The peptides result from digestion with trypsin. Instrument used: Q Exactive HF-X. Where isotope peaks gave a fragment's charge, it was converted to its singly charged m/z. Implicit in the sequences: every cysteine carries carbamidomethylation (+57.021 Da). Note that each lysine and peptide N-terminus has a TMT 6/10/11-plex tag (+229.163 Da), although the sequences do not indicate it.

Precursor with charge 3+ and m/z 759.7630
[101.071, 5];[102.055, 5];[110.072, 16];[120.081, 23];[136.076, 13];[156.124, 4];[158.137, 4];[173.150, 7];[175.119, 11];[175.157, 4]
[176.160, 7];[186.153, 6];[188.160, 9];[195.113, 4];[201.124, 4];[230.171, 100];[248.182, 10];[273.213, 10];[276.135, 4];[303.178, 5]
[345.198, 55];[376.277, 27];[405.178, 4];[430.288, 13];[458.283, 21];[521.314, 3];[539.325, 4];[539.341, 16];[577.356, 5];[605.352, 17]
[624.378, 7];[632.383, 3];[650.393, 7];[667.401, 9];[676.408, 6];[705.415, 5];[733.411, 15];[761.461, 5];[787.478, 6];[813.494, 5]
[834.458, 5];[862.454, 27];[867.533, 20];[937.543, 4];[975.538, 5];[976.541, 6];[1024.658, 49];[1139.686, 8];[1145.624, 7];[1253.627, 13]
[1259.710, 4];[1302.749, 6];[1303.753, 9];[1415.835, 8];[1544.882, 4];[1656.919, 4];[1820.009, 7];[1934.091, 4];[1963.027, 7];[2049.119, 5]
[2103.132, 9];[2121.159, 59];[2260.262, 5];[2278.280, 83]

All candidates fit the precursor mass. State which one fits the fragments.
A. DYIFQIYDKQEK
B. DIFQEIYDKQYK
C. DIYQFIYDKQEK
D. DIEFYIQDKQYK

Answer: B

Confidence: near certain, 99%
Assignments: [(101.07, "Q immonium"), (102.06, "E immonium"), (120.08, "F immonium"), (136.08, "Y immonium"), (230.17, "cleaved tag"), (276.14, "internal-FQ"), (345.20, "b1+"), (376.28, "y1+"), (405.18, "internal-FQE"), (430.29, "a2+"), (458.28, "b2+"), (539.34, "y2+"), (577.36, "a3+"), (605.35, "b3+"), (667.40, "y3+"), (705.42, "a4+"), (733.41, "b4+"), (834.46, "a5+"), (862.45, "b5+"), (975.54, "b6+"), (1024.66, "y4+"), (1139.69, "y5+"), (1253.63, "b8+"), (1302.75, "y6+"), (1303.75, "y6+ M+1"), (1415.84, "y7+"), (1544.88, "y8+"), (1820.01, "y10+")]